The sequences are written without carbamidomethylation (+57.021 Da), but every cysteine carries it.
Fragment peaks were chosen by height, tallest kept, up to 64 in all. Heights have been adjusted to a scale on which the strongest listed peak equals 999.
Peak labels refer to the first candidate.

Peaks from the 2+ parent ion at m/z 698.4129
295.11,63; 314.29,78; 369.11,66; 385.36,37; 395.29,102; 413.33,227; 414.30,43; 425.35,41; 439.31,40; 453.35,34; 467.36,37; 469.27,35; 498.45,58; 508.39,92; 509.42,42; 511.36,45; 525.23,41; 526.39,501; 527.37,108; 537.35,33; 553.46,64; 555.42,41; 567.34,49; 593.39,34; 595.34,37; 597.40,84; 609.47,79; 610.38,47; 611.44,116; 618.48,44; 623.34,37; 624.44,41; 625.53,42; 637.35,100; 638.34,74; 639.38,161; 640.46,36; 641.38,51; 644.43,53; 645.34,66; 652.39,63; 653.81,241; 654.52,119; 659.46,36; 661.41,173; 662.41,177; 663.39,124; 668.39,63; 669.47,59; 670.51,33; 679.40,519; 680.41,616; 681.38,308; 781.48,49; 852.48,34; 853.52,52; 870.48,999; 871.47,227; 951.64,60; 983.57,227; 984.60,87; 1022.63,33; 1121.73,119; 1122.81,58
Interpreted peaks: 659.46 is y7 | 870.48 is y9 | 983.57 is y10 | 314.29 is b3 | 413.33 is b4 | 526.39 is b5 | 951.64 is b9 | 1022.63 is b10 | 1121.73 is b11 | 641.38 is y7-H2O | 852.48 is y9-H2O | 853.52 is y9-NH3 | 395.29 is b4-H2O | 508.39 is b5-H2O | 385.36 is a4 | 498.45 is a5 | 414.30 is b4 iso1 | 509.42 is b5-H2O iso1 | 527.37 is b5 iso1 | 871.47 is y9 iso1 | 984.60 is y10 iso1 | 1122.81 is b11 iso1
Interpretation: SLLVIPNTLAVNAA (99%)
Modifications: none
Formula: C63H110N16O19
Explained intensity: 44%
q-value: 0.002
Protein: T-complex protein 1 subunit alpha (TCP1, P17987)
Protein positions: 444-457
Precursor neutral mass: 1394.811 Da
Specificity: one end was not made by the enzyme

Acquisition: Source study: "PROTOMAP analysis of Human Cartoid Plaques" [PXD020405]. The analysed material came from Homo sapiens. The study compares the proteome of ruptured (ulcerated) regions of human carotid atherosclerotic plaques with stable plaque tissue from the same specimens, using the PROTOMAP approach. Conditions of this sample: material: carotid atherosclerotic plaque tissue; clinical group: carotid atherosclerosis; method: SDS-PAGE in-gel tryptic digest, label-free LC-MS/MS; fraction: gel band 9. Cleavage enzyme: trypsin. Fragmentation used: CID. Fragment tolerance: 0.5 m/z.